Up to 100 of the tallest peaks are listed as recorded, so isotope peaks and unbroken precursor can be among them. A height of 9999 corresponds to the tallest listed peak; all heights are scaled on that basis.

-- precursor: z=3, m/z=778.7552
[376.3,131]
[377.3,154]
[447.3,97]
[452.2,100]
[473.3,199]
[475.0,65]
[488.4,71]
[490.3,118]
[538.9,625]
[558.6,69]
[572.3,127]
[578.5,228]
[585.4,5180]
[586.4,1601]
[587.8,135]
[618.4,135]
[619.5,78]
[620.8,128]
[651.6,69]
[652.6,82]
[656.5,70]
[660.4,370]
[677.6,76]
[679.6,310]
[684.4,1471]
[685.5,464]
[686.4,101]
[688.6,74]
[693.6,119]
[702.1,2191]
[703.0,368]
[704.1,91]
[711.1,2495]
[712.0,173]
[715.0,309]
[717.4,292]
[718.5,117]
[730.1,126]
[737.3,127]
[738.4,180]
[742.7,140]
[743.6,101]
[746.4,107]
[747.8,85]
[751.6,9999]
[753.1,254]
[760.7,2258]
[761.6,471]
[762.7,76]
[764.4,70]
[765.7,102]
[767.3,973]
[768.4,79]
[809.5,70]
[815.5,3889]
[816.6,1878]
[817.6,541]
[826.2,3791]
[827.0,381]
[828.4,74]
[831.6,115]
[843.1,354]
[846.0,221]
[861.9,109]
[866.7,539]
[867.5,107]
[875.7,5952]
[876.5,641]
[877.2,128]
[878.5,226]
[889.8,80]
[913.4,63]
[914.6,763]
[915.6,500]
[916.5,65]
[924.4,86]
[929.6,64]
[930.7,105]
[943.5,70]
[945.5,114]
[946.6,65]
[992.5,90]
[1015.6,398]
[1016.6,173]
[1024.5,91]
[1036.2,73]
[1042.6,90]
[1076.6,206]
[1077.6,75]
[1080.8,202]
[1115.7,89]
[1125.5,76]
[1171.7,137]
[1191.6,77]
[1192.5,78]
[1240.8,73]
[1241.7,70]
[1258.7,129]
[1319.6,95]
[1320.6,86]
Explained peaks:
y5 585.4
y6 +V 684.4
y7 +M 815.5
y8 +V 914.6
y9 +T 1015.6
b5 717.4
b8 +NNM 1076.6
b10²⁺ +DQ 660.4
b11²⁺ +T 711.1
b12²⁺ +V 760.7
b13²⁺ +M 826.2
b14²⁺ +V 875.7
b18²⁺ 1080.8
b11-H2O²⁺ 702.1
b12-H2O²⁺ 751.6
b14-H2O²⁺ 866.7
y5+i 586.4
y6+i 685.5
b5+i 718.5
y7+i 816.6
y8+i 915.6
y9+i 1016.6
b8+i 1077.6
Interpretation: [+229.1629]-FIGAVNNMDQTVMVPSLLR, very high
Modifications: a TMT 6/10/11-plex tag on the N-terminus | Calculated monoisotopic mass: 2333.2438 Da | Bonds covered: 8 of 18 | Species: Homo sapiens

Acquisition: Sample from Homo sapiens. Sample details: fraction: 2. The digesting enzyme was trypsin. Tandem mass spectra were obtained on Orbitrap Fusion Lumos by means of CID fragmentation. Fragments were measured at unit resolution, so match them within 0.5 m/z.